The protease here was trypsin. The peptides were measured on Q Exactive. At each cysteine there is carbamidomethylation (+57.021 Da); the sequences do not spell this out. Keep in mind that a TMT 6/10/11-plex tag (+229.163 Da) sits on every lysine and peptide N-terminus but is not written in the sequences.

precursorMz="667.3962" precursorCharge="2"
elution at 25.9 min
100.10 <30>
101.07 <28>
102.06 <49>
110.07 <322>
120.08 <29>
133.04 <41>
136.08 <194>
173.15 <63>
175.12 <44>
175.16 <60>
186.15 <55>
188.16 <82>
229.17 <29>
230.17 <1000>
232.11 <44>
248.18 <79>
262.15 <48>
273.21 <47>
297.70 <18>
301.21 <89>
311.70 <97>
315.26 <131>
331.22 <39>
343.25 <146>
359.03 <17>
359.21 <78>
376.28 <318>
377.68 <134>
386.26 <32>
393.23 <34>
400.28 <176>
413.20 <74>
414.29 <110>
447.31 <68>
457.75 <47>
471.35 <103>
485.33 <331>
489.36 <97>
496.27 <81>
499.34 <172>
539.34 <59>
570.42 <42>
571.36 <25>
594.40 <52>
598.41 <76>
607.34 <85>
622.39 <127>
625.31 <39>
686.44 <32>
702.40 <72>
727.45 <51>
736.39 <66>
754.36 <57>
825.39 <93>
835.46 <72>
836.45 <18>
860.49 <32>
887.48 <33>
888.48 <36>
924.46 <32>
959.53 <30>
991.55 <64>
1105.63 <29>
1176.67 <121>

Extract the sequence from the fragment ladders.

With m/z 667.3962 and charge 2+, the precursor has a neutral mass of 1332.778 Da.

y series, C-terminal residue first, counted from water plus a proton (19.018):
y1 376.28: +357.26 = K(+229.16)
y2 447.31: +71.03 = A
y3 607.34: +160.03 = C(+57.02)
y4 736.39: +129.05 = E
y5 835.46: +99.07 = V
y 991.55: +156.09 = a gap consistent with R, or G + V
Subtract the last y ion from the whole peptide (MH+): 342.24 = L/I with the terminal +229.16

b ladder, starting at 1.007 for a proton, read from the N-terminus:
b1 343.25: +342.24 = L/I with the terminal +229.16
b2 400.28: +57.03 = G
b3 499.34: +99.06 = V
b4 598.41: +99.07 = V
b5 727.45: +129.04 = E
b6 887.48: +160.03 = C(+57.02)
Subtracting water and the last b ion from MH+: 428.29 = a gap consistent with A + K(+229.16)

Record: peptide LGVVECAK, matched; mass 1332.784 Da, calculated. The ladders do not distinguish L from I.

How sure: 0.99
Identified fragments:
102.06,Imm-E
133.04,Imm-C(cam)
230.17,whole tag
315.26,a1+
343.25,b1+
376.28,y1+
400.28,b2+
447.31,y2+
471.35,a3+
496.27,y7++
499.34,b3+
570.42,a4+
598.41,b4+
607.34,y3+
727.45,b5+
736.39,y4+
835.46,y5+
887.48,b6+
888.48,b6+ M+1
991.55,y7+